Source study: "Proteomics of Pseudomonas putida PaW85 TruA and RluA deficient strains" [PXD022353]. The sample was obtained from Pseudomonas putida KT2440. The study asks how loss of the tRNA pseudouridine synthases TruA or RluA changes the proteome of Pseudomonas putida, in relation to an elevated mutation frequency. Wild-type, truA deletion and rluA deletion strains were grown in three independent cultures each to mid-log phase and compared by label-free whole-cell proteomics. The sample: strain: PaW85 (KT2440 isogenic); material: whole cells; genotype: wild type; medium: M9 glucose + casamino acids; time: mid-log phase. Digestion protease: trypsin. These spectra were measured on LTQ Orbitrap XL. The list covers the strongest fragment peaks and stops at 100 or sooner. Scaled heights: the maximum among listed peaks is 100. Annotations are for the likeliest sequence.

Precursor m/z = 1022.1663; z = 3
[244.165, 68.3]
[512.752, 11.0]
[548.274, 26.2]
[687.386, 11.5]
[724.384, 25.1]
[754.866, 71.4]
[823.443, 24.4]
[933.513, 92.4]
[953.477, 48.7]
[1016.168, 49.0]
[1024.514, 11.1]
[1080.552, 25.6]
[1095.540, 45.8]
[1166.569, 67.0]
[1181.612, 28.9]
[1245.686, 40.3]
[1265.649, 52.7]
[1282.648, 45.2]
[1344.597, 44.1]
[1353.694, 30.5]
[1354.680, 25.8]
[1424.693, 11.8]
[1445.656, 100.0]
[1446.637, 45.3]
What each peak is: 512.752 b9^2, 548.274 b10^2, 724.384 y6, 823.443 y7, 953.477 b8, 1016.168 prec-18^3, 1024.514 b9, 1080.552 y9, 1095.540 b10, 1166.569 b11, 1265.649 b12
Possible sequences: {"[Gln->pyro-Glu]-QRVETEQVAAAVNQM[Oxidation]AATSQEVANHVQR": "very likely"}
PTMs: cyclisation to pyroglutamate on the N-terminus and oxidation on M15
Mass error: -0.7 ppm
Share of listed intensity explained: 39%
Bonds covered: 8 of 27
Protein's organism: Pseudomonas putida
Order not fixed by the main ion series: Q1-V8, N13-S19, Q20-E21, A23-R28